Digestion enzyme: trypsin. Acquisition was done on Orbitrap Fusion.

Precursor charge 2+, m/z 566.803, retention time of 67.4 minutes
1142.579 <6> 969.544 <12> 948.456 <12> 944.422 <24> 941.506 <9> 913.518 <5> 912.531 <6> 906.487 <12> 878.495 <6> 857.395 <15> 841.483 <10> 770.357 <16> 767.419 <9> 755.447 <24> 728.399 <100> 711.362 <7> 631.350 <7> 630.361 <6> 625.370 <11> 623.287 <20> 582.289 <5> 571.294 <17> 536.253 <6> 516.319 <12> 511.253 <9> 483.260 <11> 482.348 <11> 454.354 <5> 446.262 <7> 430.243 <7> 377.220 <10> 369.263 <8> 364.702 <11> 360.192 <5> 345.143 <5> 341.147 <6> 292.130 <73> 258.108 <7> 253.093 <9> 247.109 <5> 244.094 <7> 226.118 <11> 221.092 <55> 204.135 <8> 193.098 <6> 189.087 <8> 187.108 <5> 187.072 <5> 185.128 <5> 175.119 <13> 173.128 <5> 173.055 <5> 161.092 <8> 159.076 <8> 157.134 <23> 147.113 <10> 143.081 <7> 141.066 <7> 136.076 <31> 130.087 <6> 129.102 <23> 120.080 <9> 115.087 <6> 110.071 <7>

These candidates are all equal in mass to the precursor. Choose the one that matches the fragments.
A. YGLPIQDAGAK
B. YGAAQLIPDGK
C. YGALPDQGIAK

Option: C; peptide: YGALPDQGIAK. Number of matched b and y ions: 4 for A, 7 for B and 10 for C.

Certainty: 0.99
Annotated peaks: y1-H2O 129.102, y1-NH3 130.087, Imm-Y 136.076, y1 147.113, internal AL-CO 157.134, internal AL 185.128, a2 193.098, b2 221.092, internal DQ 244.094, b3 292.130, internal PDQ 341.147, y7^2+ 364.702, internal PDQGI 511.253, y5 516.319, internal PDQGIA 582.289, y6 631.350, y7-NH3 711.362, y7 728.399, y8 841.483, y9 912.531, y10 969.544
Further peaks fit a co-eluting peptide: STSSFSC(cm)LSR (2+, m/z 566.75): y1 175.119, b2 189.087, y4 536.253, y5 623.287, y6 770.357, y8 944.422